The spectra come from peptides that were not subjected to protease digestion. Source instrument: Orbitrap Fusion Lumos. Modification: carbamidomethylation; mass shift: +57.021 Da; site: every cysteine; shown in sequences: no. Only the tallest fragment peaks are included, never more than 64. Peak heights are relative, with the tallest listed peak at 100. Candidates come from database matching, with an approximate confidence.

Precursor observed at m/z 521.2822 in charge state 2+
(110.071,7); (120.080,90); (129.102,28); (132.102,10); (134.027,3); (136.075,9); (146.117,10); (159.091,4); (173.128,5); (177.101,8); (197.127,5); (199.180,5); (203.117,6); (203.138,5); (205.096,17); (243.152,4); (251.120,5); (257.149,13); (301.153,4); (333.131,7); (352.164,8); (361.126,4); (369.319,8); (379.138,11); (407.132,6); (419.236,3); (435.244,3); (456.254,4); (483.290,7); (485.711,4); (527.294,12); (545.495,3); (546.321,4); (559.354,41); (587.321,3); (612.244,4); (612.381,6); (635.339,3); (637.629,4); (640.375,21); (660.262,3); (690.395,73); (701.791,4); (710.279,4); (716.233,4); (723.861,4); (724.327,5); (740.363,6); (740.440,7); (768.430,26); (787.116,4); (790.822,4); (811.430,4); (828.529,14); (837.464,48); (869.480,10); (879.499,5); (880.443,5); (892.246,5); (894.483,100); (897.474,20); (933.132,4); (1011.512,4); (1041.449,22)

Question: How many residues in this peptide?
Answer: Number of residues: 9.

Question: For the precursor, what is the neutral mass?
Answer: 1040.550 Da. Working: subtract the proton mass 1.00728 from the m/z, then multiply by 2.

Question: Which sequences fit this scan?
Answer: FGFMTRVAL
Match probability: 99%
Runners-up: n/a

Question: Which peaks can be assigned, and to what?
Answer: 120.080 = immonium F; 132.102 = y1; 177.101 = a2; 203.138 = y2; 205.096 = b2; 352.164 = b3; 419.236 = y7++; 559.354 = y5; 690.395 = y6; 837.464 = y7; 894.483 = y8